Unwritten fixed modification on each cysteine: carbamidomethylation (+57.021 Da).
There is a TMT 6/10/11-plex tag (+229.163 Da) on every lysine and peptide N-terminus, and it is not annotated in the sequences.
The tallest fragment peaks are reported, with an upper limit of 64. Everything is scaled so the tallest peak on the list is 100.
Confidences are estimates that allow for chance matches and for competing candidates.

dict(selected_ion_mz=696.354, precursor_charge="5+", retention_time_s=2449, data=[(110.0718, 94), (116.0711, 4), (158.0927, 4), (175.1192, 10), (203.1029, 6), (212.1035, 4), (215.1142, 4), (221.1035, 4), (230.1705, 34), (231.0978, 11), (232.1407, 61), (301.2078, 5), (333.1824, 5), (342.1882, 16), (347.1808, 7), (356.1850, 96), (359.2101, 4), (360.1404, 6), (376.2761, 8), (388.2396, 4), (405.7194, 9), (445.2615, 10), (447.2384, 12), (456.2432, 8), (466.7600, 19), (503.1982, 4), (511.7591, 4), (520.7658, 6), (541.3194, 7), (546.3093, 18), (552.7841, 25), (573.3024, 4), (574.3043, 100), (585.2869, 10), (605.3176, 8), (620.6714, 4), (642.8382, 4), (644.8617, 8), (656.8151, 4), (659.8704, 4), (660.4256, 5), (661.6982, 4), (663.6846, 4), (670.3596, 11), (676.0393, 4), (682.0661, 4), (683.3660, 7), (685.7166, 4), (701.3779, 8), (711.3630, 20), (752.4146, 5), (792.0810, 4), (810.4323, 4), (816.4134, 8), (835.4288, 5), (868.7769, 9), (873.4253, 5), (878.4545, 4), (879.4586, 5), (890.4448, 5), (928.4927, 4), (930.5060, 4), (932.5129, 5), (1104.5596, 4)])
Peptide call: ASGEHVTEEE(+14.02)IESLM(+15.99)KDGDKNNDGR, 70%; else ASGEHVTEE(+14.02)EIESLM(+15.99)KDGDKNNDGR, 10%; else ASGEHVTEEEIE(+14.02)SLM(+15.99)KDGDKNNDGR, 5%
Protein: Troponin C, skeletal muscle (Tnnc2, P20801)
Residues: 122-146
Species: Mus musculus
Marked peaks, assuming the first: 110.0718 (immonium H), 158.0927 (y1-NH3+), 175.1192 (y1+), 203.1029 (internal TE-CO), 215.1142 (y2-NH3+), 230.1705 (cleaved tag), 231.0978 (internal TE), 232.1407 (y2+), 301.2078 (b1+), 347.1808 (b5-H2O++), 356.1850 (b5++), 360.1404 (internal TEE), 388.2396 (b2+), 405.7194 (b6++), 445.2615 (b3+), 447.2384 (b7-H2O++), 456.2432 (b7++), 466.7600 (y6++), 503.1982 (internal TEEE(+14.02)), 511.7591 (b8-H2O++), 520.7658 (b8++), 546.3093 (a4+), 552.7841 (y8++), 574.3043 (b4+), 585.2869 (b9++), 656.8151 (b10++), 683.3660 (a5+), 701.3779 (internal DKNN), 711.3630 (b5+), 810.4323 (b6+), 932.5129 (y6+), 1104.5596 (y8+)

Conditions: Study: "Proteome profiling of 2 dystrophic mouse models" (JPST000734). The analysed material came from Mus musculus. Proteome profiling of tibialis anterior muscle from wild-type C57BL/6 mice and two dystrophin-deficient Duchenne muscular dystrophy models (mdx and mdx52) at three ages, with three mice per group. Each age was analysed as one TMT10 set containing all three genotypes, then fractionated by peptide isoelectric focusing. Recorded for this sample: strain: C57BL/6 background; material: tibialis anterior muscle; health: mixed: healthy and Duchenne muscular dystrophy models; time: 16 weeks of age; multiplexed genotypes: wild type, mdx, mdx52 (3 mice each); fraction: IEF fraction 44. The protease used was trypsin. These are HCD spectra acquired on Q Exactive.